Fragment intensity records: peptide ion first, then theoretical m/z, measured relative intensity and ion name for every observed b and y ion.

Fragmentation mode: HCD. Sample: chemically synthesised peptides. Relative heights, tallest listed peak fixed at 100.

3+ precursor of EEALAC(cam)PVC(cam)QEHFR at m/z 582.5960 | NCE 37
175.119   13.4 "y1"
259.092   20.6 "b2"
322.187   15.9 "y2"
330.130   11.1 "b3"
438.693   17.7 "y6++"
443.214   1.9 "b4"
459.246   24.9 "y3"
488.227   12.0 "y7++"
536.753   50.8 "y8++"
588.289   18.4 "y4"
616.769   11.2 "y9++"
674.281   1.5 "b6"
716.347   24.8 "y5"
876.378   92.9 "y6"
975.447   30.2 "y7"
1072.499   100.0 "y8"
1232.530   5.3 "y9"
1303.567   4.8 "y10"

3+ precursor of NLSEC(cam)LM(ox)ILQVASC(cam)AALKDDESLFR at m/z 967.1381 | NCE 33
175.119   47.3 "y1"
228.134   100.0 "b2"
315.166   26.4 "b3"
522.303   31.6 "y4"
651.346   56.8 "y5"
712.846   24.7 "y12++"
766.373   47.2 "y6"
881.400   45.5 "y7"
905.444   26.5 "y16++"
961.986   32.6 "y17++"
1009.495   54.2 "y8"
1122.579   27.4 "y9"
1148.587   24.9 "y20++"
1193.616   45.4 "y10"
1264.653   29.8 "y11"
1424.684   30.1 "y12"
1511.716   38.1 "y13"
1582.753   64.5 "y14"

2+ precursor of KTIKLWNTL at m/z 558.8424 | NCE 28
132.102   18.6 "y1"
230.150   16.9 "b2"
233.150   70.4 "y2"
343.234   29.3 "b3"
347.193   15.1 "y3"
385.750   3.4 "b6++"
442.771   9.0 "b7++"
471.329   16.4 "b4"
493.295   54.2 "b8++"
533.272   15.1 "y4"
584.413   26.7 "b5"
646.356   10.6 "y5"
770.492   30.8 "b6"
774.451   38.1 "y6"
884.535   48.4 "b7"
887.535   62.5 "y7"
985.583   12.9 "b8"
988.583   100.0 "y8"

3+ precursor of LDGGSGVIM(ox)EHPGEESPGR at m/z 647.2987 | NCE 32
175.119   6.2 "y1"
229.118   38.3 "b2"
286.140   9.1 "b3"
329.193   10.7 "y3"
343.161   2.8 "b4"
414.696   10.0 "y8++"
416.225   15.1 "y4"
483.225   8.7 "y9++"
545.268   6.9 "y5"
547.747   5.3 "y10++"
586.283   3.7 "b7"
605.282   1.4 "b12++"
621.264   20.4 "y11++"
674.310   3.9 "y6"
677.806   56.3 "y12++"
727.341   12.9 "y13++"
731.332   9.0 "y7"
755.851   39.7 "y14++"
799.367   19.8 "y15++"
827.878   11.5 "y16++"
828.385   100.0 "y8"
846.403   1.7 "b9"
856.389   67.9 "y17++"
913.902   43.5 "y18++"
965.444   19.6 "y9"
1094.486   9.8 "y10"
1241.521   7.6 "y11"
1354.606   5.0 "y12"

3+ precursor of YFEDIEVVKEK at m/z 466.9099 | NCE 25
147.113   4.9 "y1"
252.163   1.4 "y4++"
276.155   5.4 "y2"
301.697   5.0 "y5++"
311.139   21.4 "b2"
366.219   2.4 "y6++"
404.250   11.4 "y3"
422.761   13.5 "y7++"
440.182   2.6 "b3"
480.274   18.8 "y8++"
503.319   22.0 "y4"
544.795   100.0 "y9++"
555.209   7.3 "b4"
602.387   21.2 "y5"
618.330   98.0 "y10++"
668.293   3.2 "b5"
731.430   22.8 "y6"
797.335   3.8 "b6"
844.514   7.3 "y7"
896.404   0.8 "b7"
959.541   11.5 "y8"
1088.583   1.6 "y9"

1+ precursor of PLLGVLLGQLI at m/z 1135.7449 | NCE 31
211.144   31.6 "b2"
324.228   39.6 "b3"
381.250   50.0 "b4"
480.318   74.1 "b5"
593.402   100.0 "b6"
706.486   49.0 "b7"
891.566   26.4 "b9"
1004.650   30.4 "b10"

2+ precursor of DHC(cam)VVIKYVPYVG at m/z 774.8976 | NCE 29
175.108   20.7 "y2"
253.093   90.0 "b2"
338.171   8.0 "y3"
413.124   46.9 "b3"
435.224   100.0 "y4"
512.192   34.6 "b4"
534.292   6.4 "y5"
557.789   11.9 "b9++"
606.316   20.6 "b10++"
611.261   54.6 "b5"
687.847   40.2 "b11++"
717.384   7.1 "y12++"
724.345   42.9 "b6"
737.382   23.2 "b12++"
825.451   9.7 "y7"
852.440   8.5 "b7"
938.535   9.8 "y8"
1015.503   16.8 "b8"
1037.603   7.9 "y9"
1114.571   53.9 "b9"
1296.702   7.1 "y11"
1374.688   5.0 "b11"

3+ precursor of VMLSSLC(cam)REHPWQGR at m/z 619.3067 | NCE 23
231.116   30.2 "b2"
322.169   16.9 "y5++"
344.200   4.8 "b3"
390.699   2.0 "y6++"
431.232   2.2 "b4"
546.278   2.2 "y4"
607.294   24.3 "b10++"
613.286   21.9 "y9++"
643.331   21.0 "y5"
669.828   4.0 "y10++"
713.344   14.3 "y11++"
748.860   2.6 "b12++"
756.860   50.4 "y12++"
780.390   2.0 "y6"
813.402   100.0 "y13++"
878.922   17.5 "y14++"
1213.582   5.5 "b10"

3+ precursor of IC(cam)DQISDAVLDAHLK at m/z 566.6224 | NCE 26
147.113   14.9 "y1"
260.197   9.5 "y2"
274.122   20.1 "b2"
348.706   20.3 "y6++"
398.240   10.0 "y7++"
433.758   8.1 "y8++"
468.293   23.5 "y4"
517.208   26.4 "b4"
534.788   13.2 "y10++"
583.320   51.0 "y5"
591.330   11.4 "y11++"
630.292   28.4 "b5"
696.404   100.0 "y6"
712.873   40.9 "y13++"
792.888   50.7 "y14++"
795.472   36.0 "y7"
832.351   19.9 "b7"
866.509   17.2 "y8"
903.388   42.1 "b8"
981.536   16.5 "y9"
1002.456   7.3 "b9"
1068.568   29.5 "y10"
1181.652   7.9 "y11"

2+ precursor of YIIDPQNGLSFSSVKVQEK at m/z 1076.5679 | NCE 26
276.155   2.6 "y2"
277.155   23.4 "b2"
390.239   2.3 "b3"
404.214   8.4 "y3"
503.282   9.1 "y4"
505.266   13.0 "b4"
631.377   8.7 "y5"
817.478   2.8 "y7"
824.439   39.1 "y15++"
825.430   100.0 "b15++"
881.952   7.6 "y16++"
901.441   2.6 "b8"
904.510   2.7 "y8"
938.994   25.7 "b17++"
1014.525   3.8 "b9"
1051.578   3.0 "y9"
1138.610   8.4 "y10"
1649.853   6.0 "b15"

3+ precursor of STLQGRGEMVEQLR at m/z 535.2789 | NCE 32
175.119   6.7 "y1"
189.087   13.8 "b2"
288.203   1.6 "y2"
302.171   0.8 "b3"
322.690   0.6 "y5++"
415.212   0.3 "b8++"
416.262   7.5 "y3"
430.230   0.4 "b4"
481.242   0.4 "y8++"
487.251   0.5 "b5"
545.304   18.0 "y4"
559.293   1.4 "y9++"
587.803   46.5 "y10++"
644.373   10.5 "y5"
651.833   90.3 "y11++"
700.374   1.9 "b7"
708.375   100.0 "y12++"
758.899   6.1 "y13++"
775.413   5.0 "y6"
829.416   4.8 "b8"
904.456   0.5 "y7"
960.457   3.9 "b9"
961.477   3.6 "y8"
1059.525   0.4 "b10"

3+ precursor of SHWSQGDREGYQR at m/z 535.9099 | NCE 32
175.119   3.0 "y1"
225.098   38.2 "b2"
303.178   0.2 "y2"
404.707   6.0 "y6++"
411.178   5.2 "b3"
462.220   0.2 "y7++"
466.241   0.2 "y3"
477.712   0.2 "b8++"
490.731   1.8 "y8++"
498.210   0.6 "b4"
523.262   2.4 "y4"
554.760   2.9 "y9++"
570.745   0.5 "b10++"
598.276   31.2 "y10++"
626.268   0.2 "b5"
652.305   2.1 "y5"
691.316   100.0 "y11++"
759.845   0.6 "y12++"
798.317   0.3 "b7"
808.406   0.2 "y6"